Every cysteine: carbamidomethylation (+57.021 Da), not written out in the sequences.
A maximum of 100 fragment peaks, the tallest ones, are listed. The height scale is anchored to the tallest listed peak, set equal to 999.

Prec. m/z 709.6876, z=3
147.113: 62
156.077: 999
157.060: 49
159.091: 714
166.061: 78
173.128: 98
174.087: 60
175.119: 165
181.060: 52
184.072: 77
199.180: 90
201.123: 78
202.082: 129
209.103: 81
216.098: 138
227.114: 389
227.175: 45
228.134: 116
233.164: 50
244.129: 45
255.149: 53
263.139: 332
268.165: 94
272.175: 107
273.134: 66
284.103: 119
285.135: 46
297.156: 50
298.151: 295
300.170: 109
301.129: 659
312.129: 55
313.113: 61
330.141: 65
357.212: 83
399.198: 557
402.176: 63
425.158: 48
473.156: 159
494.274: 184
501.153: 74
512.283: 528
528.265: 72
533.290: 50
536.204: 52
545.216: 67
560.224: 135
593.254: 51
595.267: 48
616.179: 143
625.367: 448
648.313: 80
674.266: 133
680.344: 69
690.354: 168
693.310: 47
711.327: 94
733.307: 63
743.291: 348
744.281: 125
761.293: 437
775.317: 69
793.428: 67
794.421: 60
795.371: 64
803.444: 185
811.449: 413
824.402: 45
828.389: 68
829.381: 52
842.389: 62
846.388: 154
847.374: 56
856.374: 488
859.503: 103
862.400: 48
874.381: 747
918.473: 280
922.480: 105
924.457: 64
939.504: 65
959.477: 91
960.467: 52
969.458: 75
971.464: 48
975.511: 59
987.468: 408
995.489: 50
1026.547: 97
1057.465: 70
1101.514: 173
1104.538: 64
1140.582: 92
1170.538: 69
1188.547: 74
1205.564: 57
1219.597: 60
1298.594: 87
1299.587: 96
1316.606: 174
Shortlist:
1. YHVCGGSLLNSQWLLTAAH	0.99
PTMs: only the fixed ones
Precursor mass error: +2.0 ppm
Cleavages seen: 14 of 18
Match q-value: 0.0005
Observed mass: 2126.041 Da
Order taken from the database: Y1-H2, V3-C4, S7-L8
Labelled peaks:
- y1, 156.077
- W immonium, 159.091
- internal-SL-CO, 173.128
- internal-NS-CO, 174.087
- internal-NS-H2O, 184.072
- internal-LL-CO, 199.180
- internal-SL, 201.123
- internal-NS, 202.082
- y2-H2O, 209.103
- internal-SQ, 216.098
- y2, 227.114
- internal-LL, 227.175
- internal-LN, 228.134
- internal-TAA, 244.129
- internal-WL-CO, 272.175
- a2, 273.134
- y3, 298.151
- internal-WL, 300.170
- b2, 301.129
- internal-NSQ-H2O, 312.129
- internal-NSQ, 330.141
- internal-LTAA, 357.212
- y4, 399.198
- internal-SQW, 402.176
- y5-H2O, 494.274
- y5, 512.283
- b4, 560.224
- y6, 625.367
- b6, 674.266
- b7-H2O, 743.291
- y7-H2O, 793.428
- y7, 811.449
- a8, 846.388
- b8-H2O, 856.374
- b8, 874.381
- y8-NH3, 922.480
- y8, 939.504
- a9, 959.477
- b9-H2O, 969.458
- b9, 987.468
- b10, 1101.514
- y10, 1140.582
- b11-H2O, 1170.538
- b11, 1188.547
- b12-H2O, 1298.594
- b12-NH3, 1299.587
- b12, 1316.606

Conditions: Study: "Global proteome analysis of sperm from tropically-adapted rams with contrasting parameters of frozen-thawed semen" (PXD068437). The sample was sourced from Ovis aries. Conditions of this sample: strain: hair sheep. Digestion: trypsin. Data acquired on Q Exactive Plus.